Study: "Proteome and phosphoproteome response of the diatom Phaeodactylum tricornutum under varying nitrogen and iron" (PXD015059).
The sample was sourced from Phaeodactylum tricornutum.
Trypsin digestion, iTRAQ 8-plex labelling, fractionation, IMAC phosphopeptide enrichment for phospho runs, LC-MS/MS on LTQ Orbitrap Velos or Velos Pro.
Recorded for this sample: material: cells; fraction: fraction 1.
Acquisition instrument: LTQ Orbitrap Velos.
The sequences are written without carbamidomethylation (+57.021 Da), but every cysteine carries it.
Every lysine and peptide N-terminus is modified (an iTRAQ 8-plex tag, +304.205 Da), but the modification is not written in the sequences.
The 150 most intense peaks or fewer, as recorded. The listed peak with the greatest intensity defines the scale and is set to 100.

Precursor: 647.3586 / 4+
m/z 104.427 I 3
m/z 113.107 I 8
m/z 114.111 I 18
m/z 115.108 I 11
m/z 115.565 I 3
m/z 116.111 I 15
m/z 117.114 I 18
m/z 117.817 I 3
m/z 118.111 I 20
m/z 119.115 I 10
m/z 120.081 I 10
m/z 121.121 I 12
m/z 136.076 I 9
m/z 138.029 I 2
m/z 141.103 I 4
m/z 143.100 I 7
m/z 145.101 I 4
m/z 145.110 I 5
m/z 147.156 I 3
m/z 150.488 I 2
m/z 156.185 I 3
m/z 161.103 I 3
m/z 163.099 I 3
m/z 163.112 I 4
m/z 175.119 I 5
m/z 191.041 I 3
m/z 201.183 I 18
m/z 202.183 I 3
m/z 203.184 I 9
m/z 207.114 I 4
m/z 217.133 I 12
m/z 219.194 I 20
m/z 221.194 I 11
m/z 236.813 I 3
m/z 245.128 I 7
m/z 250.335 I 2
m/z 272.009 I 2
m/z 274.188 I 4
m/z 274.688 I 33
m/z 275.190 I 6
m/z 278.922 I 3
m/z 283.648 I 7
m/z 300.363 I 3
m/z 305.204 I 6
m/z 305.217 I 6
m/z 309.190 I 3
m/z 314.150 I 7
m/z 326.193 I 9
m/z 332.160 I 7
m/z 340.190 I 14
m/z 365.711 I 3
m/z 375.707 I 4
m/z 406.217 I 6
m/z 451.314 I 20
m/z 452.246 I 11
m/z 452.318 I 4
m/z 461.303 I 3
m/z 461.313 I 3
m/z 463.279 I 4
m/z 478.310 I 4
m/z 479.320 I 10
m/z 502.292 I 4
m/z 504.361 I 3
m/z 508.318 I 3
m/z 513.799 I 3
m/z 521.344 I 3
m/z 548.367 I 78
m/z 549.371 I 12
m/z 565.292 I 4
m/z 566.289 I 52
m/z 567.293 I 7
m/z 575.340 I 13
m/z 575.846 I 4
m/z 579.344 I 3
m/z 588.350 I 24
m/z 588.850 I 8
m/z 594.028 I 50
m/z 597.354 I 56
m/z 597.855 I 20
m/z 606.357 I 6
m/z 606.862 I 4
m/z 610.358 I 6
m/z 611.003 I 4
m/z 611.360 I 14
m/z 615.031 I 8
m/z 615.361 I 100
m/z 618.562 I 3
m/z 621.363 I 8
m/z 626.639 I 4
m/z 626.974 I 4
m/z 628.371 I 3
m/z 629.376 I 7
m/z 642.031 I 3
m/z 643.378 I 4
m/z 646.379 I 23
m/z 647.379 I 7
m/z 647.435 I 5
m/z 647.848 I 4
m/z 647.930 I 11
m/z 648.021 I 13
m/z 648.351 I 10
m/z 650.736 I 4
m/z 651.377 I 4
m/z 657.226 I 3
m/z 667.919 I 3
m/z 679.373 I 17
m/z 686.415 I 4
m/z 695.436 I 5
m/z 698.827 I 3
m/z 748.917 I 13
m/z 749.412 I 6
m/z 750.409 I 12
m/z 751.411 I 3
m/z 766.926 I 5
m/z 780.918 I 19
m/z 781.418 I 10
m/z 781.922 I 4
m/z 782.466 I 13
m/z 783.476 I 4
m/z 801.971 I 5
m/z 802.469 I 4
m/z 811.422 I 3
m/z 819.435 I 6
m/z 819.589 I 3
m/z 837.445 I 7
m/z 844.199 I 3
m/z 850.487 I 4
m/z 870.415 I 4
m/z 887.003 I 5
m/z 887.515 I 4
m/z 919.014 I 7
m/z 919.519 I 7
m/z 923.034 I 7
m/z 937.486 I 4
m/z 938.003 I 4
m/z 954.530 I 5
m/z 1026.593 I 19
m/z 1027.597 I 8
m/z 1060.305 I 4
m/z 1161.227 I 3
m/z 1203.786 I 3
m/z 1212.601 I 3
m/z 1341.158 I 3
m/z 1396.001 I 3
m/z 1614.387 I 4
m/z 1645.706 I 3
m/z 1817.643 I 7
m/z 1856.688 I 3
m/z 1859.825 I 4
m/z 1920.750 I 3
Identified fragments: 113.11 is reporter ion, 114.11 is reporter ion, 115.11 is reporter ion, 116.11 is reporter ion, 117.11 is reporter ion, 118.11 is reporter ion, 119.12 is reporter ion, 121.12 is reporter ion, 274.69 is y2++, 275.19 is y2++ isotope, 305.22 is tag ion, 314.15 is int. PFS-H2O, 332.16 is int. PFS, 451.31 is y1, 452.25 is b1, 452.32 is y1 isotope, 502.29 is b2-CH4SO, 513.80 is y6++, 548.37 is y2, 549.37 is y2 isotope, 566.29 is b2, 567.29 is b2 isotope, 651.38 is a3, 679.37 is b3, 686.42 is b4-CH4SO, 695.44 is y3, 750.41 is b4, 751.41 is b4 isotope, 780.92 is b9++, 781.42 is b9++ isotope, 781.92 is b9++ 2nd isotope, 782.47 is y4, 783.48 is y4 isotope, 801.97 is y9++, 802.47 is y9++ isotope, 819.44 is b5-H2O, 837.45 is b5, 887.00 is y11-CH4SO++, 887.52 is y11-CH4SO++ isotope, 919.01 is y11++, 919.52 is y11++ isotope, 937.49 is b12-H2O++, 938.00 is b12-H2O++ isotope, 954.53 is y12++, 1026.59 is y6, 1027.60 is y6 isotope
Putative peptide: M[+15.9949]NLASM[+15.9949]SGKPFSFPK (confidence 99%)
Modified residues: oxidation on M1 and oxidation on M6
Formula: C95[13C]21H188N27[15N]3O31S2
Precursor error: -2.4 ppm
Share of listed intensity explained: 40%
Order not shown by the fragments: S7-K9, P10-F11